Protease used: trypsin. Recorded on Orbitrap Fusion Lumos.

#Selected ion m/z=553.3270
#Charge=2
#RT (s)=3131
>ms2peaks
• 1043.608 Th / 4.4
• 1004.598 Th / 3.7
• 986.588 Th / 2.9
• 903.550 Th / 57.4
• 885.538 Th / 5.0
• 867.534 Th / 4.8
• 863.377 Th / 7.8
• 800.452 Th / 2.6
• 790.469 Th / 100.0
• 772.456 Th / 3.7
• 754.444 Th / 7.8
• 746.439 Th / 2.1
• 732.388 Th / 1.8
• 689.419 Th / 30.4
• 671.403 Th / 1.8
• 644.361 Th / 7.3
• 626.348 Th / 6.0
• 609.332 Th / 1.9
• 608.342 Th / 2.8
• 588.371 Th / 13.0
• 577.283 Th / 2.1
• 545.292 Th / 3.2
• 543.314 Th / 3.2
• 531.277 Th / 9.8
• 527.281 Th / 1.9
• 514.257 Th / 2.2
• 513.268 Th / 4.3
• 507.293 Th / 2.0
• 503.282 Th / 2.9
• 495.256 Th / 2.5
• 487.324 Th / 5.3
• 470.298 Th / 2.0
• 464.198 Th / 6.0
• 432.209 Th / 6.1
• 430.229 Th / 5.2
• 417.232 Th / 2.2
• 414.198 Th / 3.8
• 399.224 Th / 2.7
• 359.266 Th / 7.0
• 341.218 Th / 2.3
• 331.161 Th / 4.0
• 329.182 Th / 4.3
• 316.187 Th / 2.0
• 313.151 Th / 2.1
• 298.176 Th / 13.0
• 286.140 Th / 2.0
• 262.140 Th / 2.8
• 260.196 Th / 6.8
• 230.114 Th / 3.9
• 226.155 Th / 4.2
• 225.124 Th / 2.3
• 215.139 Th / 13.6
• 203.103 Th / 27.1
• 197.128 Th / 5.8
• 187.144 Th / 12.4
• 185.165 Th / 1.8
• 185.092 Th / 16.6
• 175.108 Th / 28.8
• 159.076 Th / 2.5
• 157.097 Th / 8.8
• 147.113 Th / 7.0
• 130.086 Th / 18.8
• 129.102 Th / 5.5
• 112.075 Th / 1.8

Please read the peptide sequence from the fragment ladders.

The precursor appears at m/z 553.3270 with charge 2+; its neutral mass is 1104.639 Da.

y ladder, read from the C-terminal end, beginning with water plus a proton (19.018):
y1 147.113: +128.095 = K
y2 260.196: +113.083 = L/I
y3 359.266: +99.070 = V
y4 487.324: +128.058 = Q
y5 588.371: +101.047 = T
y6 689.419: +101.048 = T
y7 790.469: +101.050 = T
y8 903.550: +113.081 = L/I
y9 1004.598: +101.048 = T
Final y -> MH+: 101.05 = T

The b series is read from the N-terminus and starts from a proton (1.007):
b2 203.103: +202.096 = maybe A + M, or T + T; order not shown
b3 316.187: +113.084 = L/I
b4 417.232: +101.045 = T

Calculated mass 1104.639 Da; matched peptide TTITTTQVLK. The ladders do not distinguish L from I.

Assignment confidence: 99%
Peaks accounted for: 147.11 = y1, 260.20 = y2, 359.27 = y3, 487.32 = y4, 588.37 = y5, 689.42 = y6, 790.47 = y7, 903.55 = y8, 1004.60 = y9, 203.10 = b2, 316.19 = b3, 417.23 = b4, 129.10 = y1-H2O, 130.09 = y1-NH3, 470.30 = y4-NH3, 671.40 = y6-H2O, 772.46 = y7-H2O, 885.54 = y8-H2O, 986.59 = y9-H2O, 185.09 = b2-H2O, 298.18 = b3-H2O, 399.22 = b4-H2O, 175.11 = a2, 187.14 = int. TI-CO, 197.13 = int. TI-H2O, 215.14 = int. TI, 230.11 = int. TQ, 313.15 = int. TTQ-H2O, 329.18 = int. TQV, 331.16 = int. TTQ, 341.22 = int. QVL, 430.23 = int. TTQV, 432.21 = int. TTTQ